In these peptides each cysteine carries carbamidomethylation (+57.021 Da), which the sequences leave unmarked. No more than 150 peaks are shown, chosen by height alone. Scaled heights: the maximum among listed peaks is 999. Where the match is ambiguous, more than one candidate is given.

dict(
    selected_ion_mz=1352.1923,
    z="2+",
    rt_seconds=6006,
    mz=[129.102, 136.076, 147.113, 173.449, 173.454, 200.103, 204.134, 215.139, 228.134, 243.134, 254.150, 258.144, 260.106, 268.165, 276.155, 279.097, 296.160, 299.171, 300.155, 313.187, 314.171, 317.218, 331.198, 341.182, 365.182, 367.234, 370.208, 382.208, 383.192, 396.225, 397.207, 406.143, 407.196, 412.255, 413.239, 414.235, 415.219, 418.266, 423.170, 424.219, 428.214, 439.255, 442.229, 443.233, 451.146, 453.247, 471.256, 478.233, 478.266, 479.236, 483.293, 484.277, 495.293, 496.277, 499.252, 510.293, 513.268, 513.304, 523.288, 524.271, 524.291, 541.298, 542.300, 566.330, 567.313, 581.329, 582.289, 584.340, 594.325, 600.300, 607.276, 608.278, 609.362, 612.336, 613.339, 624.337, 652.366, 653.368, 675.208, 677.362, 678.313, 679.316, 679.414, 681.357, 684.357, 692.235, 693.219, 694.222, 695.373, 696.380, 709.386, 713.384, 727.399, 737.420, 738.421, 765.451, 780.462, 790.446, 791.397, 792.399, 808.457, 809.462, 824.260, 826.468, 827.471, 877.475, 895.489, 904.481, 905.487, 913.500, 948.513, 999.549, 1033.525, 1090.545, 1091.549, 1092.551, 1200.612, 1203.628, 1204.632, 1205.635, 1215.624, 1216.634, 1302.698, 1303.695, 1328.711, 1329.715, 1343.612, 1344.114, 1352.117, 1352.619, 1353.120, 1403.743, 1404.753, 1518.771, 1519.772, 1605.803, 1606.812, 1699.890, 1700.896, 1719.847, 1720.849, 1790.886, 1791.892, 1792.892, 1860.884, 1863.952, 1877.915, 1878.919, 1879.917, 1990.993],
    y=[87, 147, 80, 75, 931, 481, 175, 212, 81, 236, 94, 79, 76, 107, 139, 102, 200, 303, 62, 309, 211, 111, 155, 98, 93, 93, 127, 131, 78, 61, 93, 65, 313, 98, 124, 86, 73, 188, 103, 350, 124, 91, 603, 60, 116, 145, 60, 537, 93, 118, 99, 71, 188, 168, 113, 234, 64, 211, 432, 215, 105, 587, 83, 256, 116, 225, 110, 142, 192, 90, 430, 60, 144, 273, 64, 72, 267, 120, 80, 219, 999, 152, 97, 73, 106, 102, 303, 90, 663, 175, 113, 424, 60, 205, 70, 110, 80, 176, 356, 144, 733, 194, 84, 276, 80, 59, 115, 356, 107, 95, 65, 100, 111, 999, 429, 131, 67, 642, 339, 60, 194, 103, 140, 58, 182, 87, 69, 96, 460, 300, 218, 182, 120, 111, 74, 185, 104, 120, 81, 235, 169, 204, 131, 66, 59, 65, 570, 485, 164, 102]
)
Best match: EIAQVATISANSDTVIGELIAEAMEK (confidence 0.99)
Mods: none | Mass error: +0.6 ppm | Bond coverage: 24 of 25 | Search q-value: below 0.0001 | Protein's organism: Sulfurospirillum multivorans | Order not shown by the fragments: E1-I2
Peak identities: y1 147.113 | y2 276.155 | y3 407.196 | y4 478.233 | y5 607.276 | y6 678.313 | y7 791.397 | y8 904.481 | y9 1033.525 | y10 1090.545 | y11 1203.628 | y12 1302.698 | y13 1403.743 | y14 1518.771 | y15 1605.803 | y16 1719.847 | y17 1790.886 | y18 1877.915 | y19 1990.993 | b2 243.134 | b3 314.171 | b4 442.229 | b5 541.298 | b6 612.336 | b7 713.384 | b8 826.468 | b9 913.500 | y1-H2O 129.102 | y2-H2O 258.144 | y18-NH3 1860.884 | b3-H2O 296.160 | b4-H2O 424.219 | b5-H2O 523.288 | b5-NH3 524.271 | b6-H2O 594.325 | b7-H2O 695.373 | b8-H2O 808.457 | b9-H2O 895.489 | a2 215.139 | a4 414.235 | a5 513.304 | a6 584.340 | internal AQ 200.103 | internal QV 228.134 | internal AQV 299.171 | internal IGE 300.155 | internal IAQ 313.187 | internal AQVA 370.208 | internal IAQV 412.255 | internal IGEL 413.239 | b4 iso1 443.233 | y4 iso1 479.236 | b5-H2O iso1 524.291 | b5 iso1 542.300 | y5 iso1 608.278 | b6 iso1 613.339 | y6 iso1 679.316 | b7-H2O iso1 696.380 | y7 iso1 792.399 | b8-H2O iso1 809.462 | b8 iso1 827.471 | y8 iso1 905.487 | y10 iso1 1091.549 | y10 iso2 1092.551 | y11 iso1 1204.632 | y11 iso2 1205.635 | y12 iso1 1303.695 | y13 iso1 1404.753 | y14 iso1 1519.772 | y15 iso1 1606.812 | y16 iso1 1720.849 | y17 iso1 1791.892 | y17 iso2 1792.892 | y18 iso1 1878.919 | y18 iso2 1879.917
Another precursor seems to contribute: QMYDGDMYGSGAVLSEAYIAYTIGK [z=2] - y2 204.134 | b2 260.106 | y3 317.218 | y4 418.266 | b3 423.170 | y5 581.329 | y6 652.366 | y7 765.451 | y9 999.549 | y11 1215.624 | y12 1328.711 | y17 1699.890

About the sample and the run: The study covers Sulfurospirillum multivorans and Sulfurospirillum cavolei NBRC 109482. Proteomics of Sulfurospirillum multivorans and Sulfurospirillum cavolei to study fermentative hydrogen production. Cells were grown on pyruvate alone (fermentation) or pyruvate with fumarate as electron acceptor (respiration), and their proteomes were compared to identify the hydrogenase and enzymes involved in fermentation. Digestion of the proteins employed trypsin. Recorded with HCD fragmentation (instrument: Orbitrap Fusion).